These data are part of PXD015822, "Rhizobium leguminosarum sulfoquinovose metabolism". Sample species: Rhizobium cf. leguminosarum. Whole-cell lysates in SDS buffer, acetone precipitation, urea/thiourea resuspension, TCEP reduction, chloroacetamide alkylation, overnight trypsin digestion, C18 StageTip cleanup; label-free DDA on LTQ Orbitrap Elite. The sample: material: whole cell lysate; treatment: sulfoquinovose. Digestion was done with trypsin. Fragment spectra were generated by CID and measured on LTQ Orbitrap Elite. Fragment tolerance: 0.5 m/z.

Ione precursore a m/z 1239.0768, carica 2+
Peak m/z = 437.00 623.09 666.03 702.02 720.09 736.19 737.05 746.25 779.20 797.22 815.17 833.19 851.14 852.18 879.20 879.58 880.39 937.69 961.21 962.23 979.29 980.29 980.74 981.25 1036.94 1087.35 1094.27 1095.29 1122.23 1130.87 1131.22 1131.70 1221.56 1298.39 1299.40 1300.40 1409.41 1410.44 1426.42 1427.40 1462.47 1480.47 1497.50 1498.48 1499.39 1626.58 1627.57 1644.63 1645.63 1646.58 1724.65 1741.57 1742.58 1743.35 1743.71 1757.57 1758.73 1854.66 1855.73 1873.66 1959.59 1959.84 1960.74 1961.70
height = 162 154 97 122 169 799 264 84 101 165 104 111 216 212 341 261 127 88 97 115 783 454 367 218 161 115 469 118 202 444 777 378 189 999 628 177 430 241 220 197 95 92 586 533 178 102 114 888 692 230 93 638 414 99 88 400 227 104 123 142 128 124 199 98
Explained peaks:
437.00	y3+
623.09	y5+
736.19	y6+
851.14	y7+
979.29	y8+
1094.27	y9+
1298.39	y11+
1426.42	y12+
1497.50	y13+
1644.63	y14+
1757.57	y15+
879.20	y15++
1959.59	y17+
980.74	y17++
1036.94	y18++
1087.35	y19++
1131.22	y20++
720.09	b7+
833.19	b8+
1626.58	b15+
1741.57	b16+
1854.66	b17+
961.21	y8-H2O+
1409.41	y12-NH3+
1627.57	y14-NH3+
702.02	b7-H2O+
815.17	b8-H2O+
1724.65	b16-NH3+
962.23	b9-H2O+ or y8-NH3+
1480.47	b14-H2O+ or y13-NH3+
737.05	y6+ 13C
1095.29	y9+ 13C
1299.40	y11+ 13C
1410.44	y12-NH3+ 13C
1427.40	y12+ 13C
1645.63	y14+ 13C
1742.58	b16+ 13C
1758.73	y15+ 13C
1855.73	b17+ 13C
Peptide call: SESTLSDIFAQGFDKDLGEFDR 99%
Precursor error: -0.1 ppm | Cleavages seen: 15 of 21